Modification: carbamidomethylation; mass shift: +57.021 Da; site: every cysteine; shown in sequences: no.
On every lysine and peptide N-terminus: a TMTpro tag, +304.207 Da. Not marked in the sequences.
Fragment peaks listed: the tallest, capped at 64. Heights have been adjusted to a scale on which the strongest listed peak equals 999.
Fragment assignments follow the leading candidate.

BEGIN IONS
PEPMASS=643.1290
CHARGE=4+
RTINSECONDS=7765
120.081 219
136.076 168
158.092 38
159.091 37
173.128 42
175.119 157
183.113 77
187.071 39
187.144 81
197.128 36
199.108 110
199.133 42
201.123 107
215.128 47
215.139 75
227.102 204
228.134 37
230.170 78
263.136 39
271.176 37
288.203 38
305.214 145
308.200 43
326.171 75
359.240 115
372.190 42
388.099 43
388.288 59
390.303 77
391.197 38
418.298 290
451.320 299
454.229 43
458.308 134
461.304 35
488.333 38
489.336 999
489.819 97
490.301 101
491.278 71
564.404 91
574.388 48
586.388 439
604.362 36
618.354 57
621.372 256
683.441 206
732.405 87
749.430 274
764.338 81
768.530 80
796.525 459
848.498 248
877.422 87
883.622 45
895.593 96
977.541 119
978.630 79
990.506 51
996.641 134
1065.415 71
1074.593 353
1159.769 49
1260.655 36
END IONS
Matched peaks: b_2 = 489.336 | b_5 = 796.525 | b_3 = 586.388 | y_9 = 1074.593 | b_1 = 418.298 | y_6 = 749.430 | y_5 = 621.372 | y_7 = 848.498 | b_4 = 683.441 | internal-EP = 227.102 | immonium Y = 136.076 | y_1 = 175.119 | cleaved tag = 305.214 | y_4 = 458.308 | b_7 = 996.641 | y_8 = 977.541 | y_3 = 359.240 | internal-EP-CO = 199.108 | internal-VT = 201.123 | b_6 = 895.593 | y_6-NH3 = 732.405 | internal-TL-CO = 187.144 | a_5 = 768.530 | b_7-H2O = 978.630 | internal-VT-H2O = 183.113 | a_1 = 390.303 | internal-TL = 215.139 | internal-PEV = 326.171 | internal-PEVQ = 454.229 | internal-VT-CO = 173.128 | internal-GE = 187.071 | internal-VQY = 391.197 | y_1-NH3 = 158.092 | y_2 = 288.203 | internal-VQ = 228.134 | y_2-NH3 = 271.176 | y_11 = 1260.655 | internal-TL-H2O = 197.128
Peptide: LAPPLVTLLSGEPEVQYVALR, 99%
Modified residues: only the fixed ones
Precursor error: +0.7 ppm
Backbone bonds with an ion: 17 of 20
Protein: AP-2 complex subunit beta (Ap2b1, Q9DBG3)
Residues: 284-304
Organism: Mus musculus
Measured neutral mass: 2568.487 Da

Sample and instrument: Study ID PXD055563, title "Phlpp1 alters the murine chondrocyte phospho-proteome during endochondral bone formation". Sample from Mus musculus. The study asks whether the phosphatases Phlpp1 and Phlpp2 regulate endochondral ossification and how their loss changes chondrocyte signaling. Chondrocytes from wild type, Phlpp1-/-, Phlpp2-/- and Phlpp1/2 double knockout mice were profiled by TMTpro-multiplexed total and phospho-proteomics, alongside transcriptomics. The sample: material: chondrocytes; extract: total protein (unenriched); fraction: 08. The peptides result from digestion with trypsin. The mass spectrometer was Orbitrap Fusion Lumos.